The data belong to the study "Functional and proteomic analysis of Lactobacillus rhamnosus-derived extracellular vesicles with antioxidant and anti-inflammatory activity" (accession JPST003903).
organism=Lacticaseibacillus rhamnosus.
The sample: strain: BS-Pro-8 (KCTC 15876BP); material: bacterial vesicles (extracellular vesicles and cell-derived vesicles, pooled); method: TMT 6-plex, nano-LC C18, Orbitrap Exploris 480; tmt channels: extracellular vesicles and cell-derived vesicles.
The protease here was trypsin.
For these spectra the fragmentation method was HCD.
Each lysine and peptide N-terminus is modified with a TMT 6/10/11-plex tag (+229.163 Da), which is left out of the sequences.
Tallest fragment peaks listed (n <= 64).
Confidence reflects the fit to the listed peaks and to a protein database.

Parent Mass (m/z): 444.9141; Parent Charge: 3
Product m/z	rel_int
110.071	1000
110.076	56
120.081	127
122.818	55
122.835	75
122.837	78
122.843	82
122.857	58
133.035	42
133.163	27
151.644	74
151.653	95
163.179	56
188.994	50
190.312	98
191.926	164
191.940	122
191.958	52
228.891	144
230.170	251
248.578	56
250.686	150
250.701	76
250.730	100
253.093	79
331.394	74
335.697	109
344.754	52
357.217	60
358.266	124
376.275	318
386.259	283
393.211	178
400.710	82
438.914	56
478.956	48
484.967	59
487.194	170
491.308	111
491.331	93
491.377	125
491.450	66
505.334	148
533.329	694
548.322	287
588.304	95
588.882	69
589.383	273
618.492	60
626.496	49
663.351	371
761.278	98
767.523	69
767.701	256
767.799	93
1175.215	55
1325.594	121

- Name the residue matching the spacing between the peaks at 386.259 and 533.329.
  The match is phenylalanine (F): gap 147.070, residue mass 147.068.

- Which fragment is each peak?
  y1 at 376.275 | y2 at 491.308 | y3 at 548.322 | y4 at 663.351 | y5^2 at 400.710 | b2 at 386.259 | b3 at 533.329 | b4^2 at 335.697 | b5^2 at 393.211 | a2 at 358.266 | a3 at 505.334 | prec-H2O^3 at 438.914 | internal HD at 253.093 | imm H at 110.071 | imm F at 120.081 | cleaved tag at 230.170

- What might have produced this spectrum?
  GVFHDGDK, very high

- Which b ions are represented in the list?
  b2, b3, b4 and b5.

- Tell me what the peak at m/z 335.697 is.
  The peak at m/z 335.697 comes from b4^2, that is, the first 4 residues (GVFH), charge 2+.

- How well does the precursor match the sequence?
  Calculated m/z 444.9153 implies an error of -2.6 ppm.

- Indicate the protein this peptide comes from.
  Putative gluconeogenesis factor (BWR10_04370, A0AAX0K350), residues 317 to 324 (shared; other genes: 1).